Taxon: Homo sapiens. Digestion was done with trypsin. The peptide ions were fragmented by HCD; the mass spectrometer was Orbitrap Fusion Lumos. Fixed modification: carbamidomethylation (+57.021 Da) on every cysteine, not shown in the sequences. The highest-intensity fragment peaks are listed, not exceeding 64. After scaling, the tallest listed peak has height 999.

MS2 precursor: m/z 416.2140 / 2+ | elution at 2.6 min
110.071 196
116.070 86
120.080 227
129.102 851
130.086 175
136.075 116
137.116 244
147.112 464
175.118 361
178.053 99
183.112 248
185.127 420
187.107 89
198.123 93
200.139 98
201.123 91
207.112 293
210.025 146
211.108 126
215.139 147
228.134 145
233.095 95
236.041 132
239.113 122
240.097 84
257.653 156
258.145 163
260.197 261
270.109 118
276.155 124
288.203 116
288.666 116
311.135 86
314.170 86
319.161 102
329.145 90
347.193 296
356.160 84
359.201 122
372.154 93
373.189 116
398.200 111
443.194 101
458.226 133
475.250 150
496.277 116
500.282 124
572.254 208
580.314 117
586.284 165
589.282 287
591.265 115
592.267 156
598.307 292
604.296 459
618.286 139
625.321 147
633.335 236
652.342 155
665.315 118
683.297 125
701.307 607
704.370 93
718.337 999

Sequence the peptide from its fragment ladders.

The 2+ precursor at m/z 416.2140 corresponds to a neutral mass of 830.413 Da.

y ladder, starting at 19.018 for water plus a proton, read from the C-terminus:
y1 147.112: +128.094 = K
y2 276.155: +129.043 = E
y3 347.193: +71.038 = A
y4 475.250: +128.057 = Q
y5 604.296: +129.046 = E
y6 718.337: +114.041 = N
Remaining mass between the last y ion and MH+: 113.08 = L/I

Matched to LNEQAEK, 830.413 Da calc. The steps do not tell L from I, so the letters chosen there are not shown by the ladders.

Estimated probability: 99%
Peak assignments:
* 718.337 = y6
* 129.102 = y1-H2O
* 701.307 = y6-NH3
* 147.112 = y1
* 604.296 = y5
* 347.193 = y3
* 130.086 = y1-NH3
* 586.284 = y5-H2O
* 258.145 = y2-H2O
* 475.250 = y4
* 228.134 = b2
* 458.226 = y4-NH3
* 211.108 = b2-NH3
* 276.155 = y2
* 200.139 = a2
* 372.154 = internal-NEQ
* 329.145 = internal-EQA
* 311.135 = internal-EQA-H2O